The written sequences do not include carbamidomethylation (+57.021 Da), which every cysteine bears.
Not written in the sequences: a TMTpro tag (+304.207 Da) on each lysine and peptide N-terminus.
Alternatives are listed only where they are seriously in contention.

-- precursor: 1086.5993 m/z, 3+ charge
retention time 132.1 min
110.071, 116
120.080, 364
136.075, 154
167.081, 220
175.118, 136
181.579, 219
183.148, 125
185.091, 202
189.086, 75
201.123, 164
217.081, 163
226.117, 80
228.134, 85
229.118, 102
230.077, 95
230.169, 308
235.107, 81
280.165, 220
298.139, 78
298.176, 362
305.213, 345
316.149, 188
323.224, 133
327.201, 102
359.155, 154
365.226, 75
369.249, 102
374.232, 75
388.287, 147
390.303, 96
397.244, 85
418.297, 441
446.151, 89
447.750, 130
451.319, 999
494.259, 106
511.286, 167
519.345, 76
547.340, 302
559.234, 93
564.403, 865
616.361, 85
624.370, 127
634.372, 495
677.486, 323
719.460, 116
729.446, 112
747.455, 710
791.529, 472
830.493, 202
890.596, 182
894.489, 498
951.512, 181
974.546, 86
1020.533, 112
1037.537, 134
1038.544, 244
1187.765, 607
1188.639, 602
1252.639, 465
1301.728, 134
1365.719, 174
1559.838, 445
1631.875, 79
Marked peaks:
451.32 y1
564.40 y2
677.49 y3
791.53 y4
890.60 y5
1187.77 y8
418.30 b1
547.34 b2
634.37 b3
747.46 b4
894.49 b5
951.51 b6
1038.54 b7
1252.64 b9
1365.72 b10
616.36 b3-H2O
729.45 b4-H2O
830.49 b5-CH4SO
974.55 b7-CH4SO
1020.53 b7-H2O
1188.64 b9-CH4SO
1301.73 b10-CH4SO
390.30 a1
519.35 a2
719.46 a4
167.08 int(PS-H2O)
185.09 int(PS)
189.09 int(ES-CO)
201.12 int(SL)
217.08 int(ES)
228.13 int(NI)
229.12 int(DL)
230.08 int(DN)
235.11 int(FS)
280.17 int(IPS-H2O)
298.18 int(IPS)
327.20 int(LVN)
359.16 int(GSVD)
397.24 int(PSLV)
446.15 int(SEDN)
511.29 int(PSLVN)
624.37 int(PSLVNI)
120.08 imm F
305.21 whole tag
Proposed sequence: LESLM[+15.9949]GSVDLFSEDNIPSLVNILK, probability 0.99
Mods: oxidation on M5; Chemical formula: C133[13C]14H243N29[15N]4O46S; Monoisotopic mass: 3256.7762 Da; Bond coverage: 15 of 23; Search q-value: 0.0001; Protein match: Myb-binding protein 1A (Mybbp1a, Q7TPV4); Organism: Mus musculus; Precursor neutral mass: 3256.776 Da; Order not shown by the fragments: V8-D9, F11-I16, P17-L19

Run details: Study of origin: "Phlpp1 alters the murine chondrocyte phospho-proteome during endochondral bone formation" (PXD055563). Sample origin: Mus musculus. Sample details: material: chondrocytes; extract: total protein (unenriched); fraction: 12. Proteins were proteolysed with trypsin. Acquired on Orbitrap Fusion Lumos.